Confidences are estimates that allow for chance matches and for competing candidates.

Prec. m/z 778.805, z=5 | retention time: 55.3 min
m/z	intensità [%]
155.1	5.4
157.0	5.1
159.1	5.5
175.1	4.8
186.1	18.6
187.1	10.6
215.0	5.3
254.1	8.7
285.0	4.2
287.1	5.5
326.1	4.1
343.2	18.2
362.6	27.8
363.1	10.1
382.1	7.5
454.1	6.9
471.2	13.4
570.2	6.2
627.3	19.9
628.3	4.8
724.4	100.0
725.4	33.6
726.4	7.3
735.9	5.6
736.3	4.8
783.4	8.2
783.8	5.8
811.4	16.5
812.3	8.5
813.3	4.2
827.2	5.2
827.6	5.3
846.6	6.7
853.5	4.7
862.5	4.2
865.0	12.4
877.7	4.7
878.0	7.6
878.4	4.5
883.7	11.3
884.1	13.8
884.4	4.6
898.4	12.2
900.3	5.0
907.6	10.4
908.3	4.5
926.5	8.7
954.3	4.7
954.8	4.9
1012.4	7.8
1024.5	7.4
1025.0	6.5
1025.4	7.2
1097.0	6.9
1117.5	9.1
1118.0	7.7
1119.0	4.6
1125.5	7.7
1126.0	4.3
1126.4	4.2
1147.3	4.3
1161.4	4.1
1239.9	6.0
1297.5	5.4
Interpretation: ITGKPIKLTQVEHRIGFEWNEDGAGTNSSPGVQPAR
Chance of being right: 99%
Formula: C170H269N51O54; Matched intensity: 62%; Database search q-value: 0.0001; Neutral mass: 3888.989 Da; Stretches of unproven order: I1-T2, G3-E18, E21-D22, P34-A35
Ions assigned: 175.1 -> y1+ | 343.2 -> y3+ | 471.2 -> y4+ | 570.2 -> y5+ | 627.3 -> y6+ | 724.4 -> y7+ | 362.6 -> y7++ | 811.4 -> y8+ | 898.4 -> y9+ | 1012.4 -> y10+ | 215.0 -> b2+ | 1024.5 -> b18++ | 1117.5 -> b19++ | 783.4 -> b20+++ | 865.0 -> b22+++ | 884.1 -> b23+++ | 907.6 -> b24+++ | 926.5 -> b25+++ | 157.0 -> y1-H2O+ | 326.1 -> y3-NH3+ | 254.1 -> b3-H2O+ | 382.1 -> b4-H2O+ | 159.1 -> imm. W | 628.3 -> y6+ M+1 | 725.4 -> y7+ M+1 | 812.3 -> y8+ M+1

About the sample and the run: The digestion used trypsin. MS2 fragmentation method: HCD. Fragment tolerance: 0.5 m/z.